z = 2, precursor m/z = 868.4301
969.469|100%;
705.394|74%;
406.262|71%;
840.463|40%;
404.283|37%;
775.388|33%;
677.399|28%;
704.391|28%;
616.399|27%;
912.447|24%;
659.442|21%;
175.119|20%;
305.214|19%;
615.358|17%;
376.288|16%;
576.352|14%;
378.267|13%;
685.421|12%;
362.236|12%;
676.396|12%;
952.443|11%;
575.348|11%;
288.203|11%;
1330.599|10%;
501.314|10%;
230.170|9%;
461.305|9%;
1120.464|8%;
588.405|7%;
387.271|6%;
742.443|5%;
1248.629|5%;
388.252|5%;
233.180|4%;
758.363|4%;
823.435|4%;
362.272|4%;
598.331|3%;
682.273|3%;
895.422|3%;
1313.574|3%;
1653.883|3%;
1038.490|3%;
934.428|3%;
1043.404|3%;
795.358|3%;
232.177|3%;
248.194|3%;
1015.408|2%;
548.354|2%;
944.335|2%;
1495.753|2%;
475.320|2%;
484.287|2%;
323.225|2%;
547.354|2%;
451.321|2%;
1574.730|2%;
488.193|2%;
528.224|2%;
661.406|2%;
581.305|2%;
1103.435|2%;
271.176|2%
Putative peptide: (tmtpro)-TPLC(triox)GHC(cam)NNVIR - 90%
Formula: C64[13C]7H119N21[15N]2O23S2; Precursor error: -0.6 ppm; Share of listed intensity explained: 51%; Protein match: LIM domain-binding protein 3 (LDB3, O75112); Position in protein: 548-559; Observed mass: 1734.846 Da; Order taken from the database: P2-L3
Peak annotations: 969.469 (y8) | 406.262 (b1) | 775.388 (y6) | 616.399 (b3) | 912.447 (y7) | 175.119 (y1) | 305.214 (cleaved tag) | 615.358 (y5) | 378.267 (a1) | 952.443 (y8-NH3) | 288.203 (y2) | 1330.599 (y11) | 501.314 (y4) | 1120.464 (y9) | 588.405 (a3) | 387.271 (y3) | 758.363 (y6-NH3) | 598.331 (y5-NH3) | 895.422 (y7-NH3) | 1313.574 (y11-NH3) | 475.320 (a2) | 484.287 (y4-NH3) | 488.193 (internal C(cam)NNV) | 1103.435 (y9-NH3) | 271.176 (y2-NH3)

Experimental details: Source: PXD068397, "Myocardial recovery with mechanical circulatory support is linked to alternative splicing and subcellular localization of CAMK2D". Organism of origin: Homo sapiens. The digest was prepared with trypsin. Recorded on Q Exactive HF-X. These are deconvoluted peaks, so an ion of higher charge, the precursor included, can appear at its 1+ m/z.